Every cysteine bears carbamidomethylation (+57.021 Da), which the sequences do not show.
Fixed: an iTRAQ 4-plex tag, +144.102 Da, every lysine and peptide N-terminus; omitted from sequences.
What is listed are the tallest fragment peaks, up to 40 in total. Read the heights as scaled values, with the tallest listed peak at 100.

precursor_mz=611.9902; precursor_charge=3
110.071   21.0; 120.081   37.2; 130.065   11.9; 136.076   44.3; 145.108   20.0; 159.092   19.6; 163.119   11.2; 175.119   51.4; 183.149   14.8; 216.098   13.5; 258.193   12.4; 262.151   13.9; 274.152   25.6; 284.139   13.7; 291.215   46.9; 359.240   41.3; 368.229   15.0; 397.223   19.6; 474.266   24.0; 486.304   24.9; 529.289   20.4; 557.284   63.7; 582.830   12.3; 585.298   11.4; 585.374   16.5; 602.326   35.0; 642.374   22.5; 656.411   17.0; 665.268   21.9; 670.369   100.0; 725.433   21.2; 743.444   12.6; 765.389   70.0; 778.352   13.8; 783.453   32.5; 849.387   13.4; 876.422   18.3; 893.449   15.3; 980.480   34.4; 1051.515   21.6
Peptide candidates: {"EPWLLASQYQDAIR": "firm, 99%"}
Mods: only the fixed ones | Molecular formula: C81[13C]3H128N21[15N]O24 | Precursor error: -3.0 ppm | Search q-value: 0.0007 | Protein match: Neutral alpha-glucosidase AB (Ganab, Q8BHN3) | Position in protein: 685-698 | Observed mass: 1832.949 Da | Order not fixed by the main ion series: P2-W3, A12-I13
Ion assignments: y1 175.12, y3 359.24, y4 474.27, y5 602.33, y6 765.39, y7 893.45, y8 980.48, y9 1051.52, b1 274.15, b3 557.28, b4 670.37, b5 783.45, y5-NH3 585.30, y7-NH3 876.42, a3 529.29, a4 642.37, int SQ 216.10, int PW 284.14, int PWL 397.22, immonium Y 136.08, immonium W 159.09, tag ion 145.11

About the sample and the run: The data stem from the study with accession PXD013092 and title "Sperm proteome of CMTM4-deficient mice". Biological source: Mus musculus. Proteolysis was carried out with trypsin. Instrument: Q Exactive.